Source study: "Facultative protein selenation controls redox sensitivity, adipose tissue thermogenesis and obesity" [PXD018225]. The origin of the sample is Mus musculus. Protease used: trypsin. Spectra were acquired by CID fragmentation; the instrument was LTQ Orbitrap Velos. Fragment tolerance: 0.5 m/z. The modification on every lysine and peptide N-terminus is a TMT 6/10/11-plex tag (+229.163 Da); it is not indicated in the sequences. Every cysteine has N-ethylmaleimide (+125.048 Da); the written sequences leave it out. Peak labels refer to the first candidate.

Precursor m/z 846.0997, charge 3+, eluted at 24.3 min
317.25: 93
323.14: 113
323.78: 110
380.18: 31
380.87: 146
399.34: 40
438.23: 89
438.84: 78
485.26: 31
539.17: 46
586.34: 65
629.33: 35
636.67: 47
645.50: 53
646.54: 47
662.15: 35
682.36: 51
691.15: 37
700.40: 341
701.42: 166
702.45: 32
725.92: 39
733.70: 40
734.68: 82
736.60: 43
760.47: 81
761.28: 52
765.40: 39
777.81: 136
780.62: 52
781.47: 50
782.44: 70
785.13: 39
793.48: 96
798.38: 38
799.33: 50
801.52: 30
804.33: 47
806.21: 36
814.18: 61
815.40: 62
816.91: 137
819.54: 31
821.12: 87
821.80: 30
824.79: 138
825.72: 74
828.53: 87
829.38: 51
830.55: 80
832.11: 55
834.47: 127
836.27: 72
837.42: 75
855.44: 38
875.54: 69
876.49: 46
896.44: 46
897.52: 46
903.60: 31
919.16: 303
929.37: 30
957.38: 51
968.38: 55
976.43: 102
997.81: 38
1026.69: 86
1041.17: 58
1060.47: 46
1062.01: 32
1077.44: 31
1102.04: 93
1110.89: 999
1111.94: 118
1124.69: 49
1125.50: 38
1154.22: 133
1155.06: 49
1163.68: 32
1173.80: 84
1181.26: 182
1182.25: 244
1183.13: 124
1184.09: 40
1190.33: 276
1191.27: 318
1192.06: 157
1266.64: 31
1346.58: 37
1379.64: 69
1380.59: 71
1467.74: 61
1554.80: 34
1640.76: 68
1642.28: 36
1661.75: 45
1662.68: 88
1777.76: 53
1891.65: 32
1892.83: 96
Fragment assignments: 645.50 is y3 +KIR; 323.14 is y3++; 760.47 is y4 +D; 380.87 is y4++; 875.54 is y5 +D; 438.23 is y5++; 1077.44 is y7 +SD; 1379.64 is y11; 777.81 is y13++ +SS; 1640.76 is y14 +S; 821.12 is y14++; 919.16 is y16++ +PV; 976.43 is y17++ +N; 1026.69 is y18++ +T; 1062.01 is y19++ +A; 1110.89 is y20++ +P; 317.25 is b1 +S; 485.26 is b3 +PA; 586.34 is b4 +T; 700.40 is b5 +N; 896.44 is b7 +PV; 1661.75 is b16; 682.36 is b5-H2O; 1102.04 is y20-NH3++ or y20-H2O++; 701.42 is b5 isotope; 761.28 is y4 isotope; 876.49 is y5 isotope; 1380.59 is y11 isotope
Best match: SPATNPVSSSGGGMSDDDKIR
Confidence in the match: secure
Other possibilities: none
Mods: only the fixed ones
Precursor error: +5.2 ppm
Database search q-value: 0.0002
Source protein: Conserved oligomeric Golgi complex subunit 2 (Cog2, Q921L5)
Position in protein: 665-685
Species: Mus musculus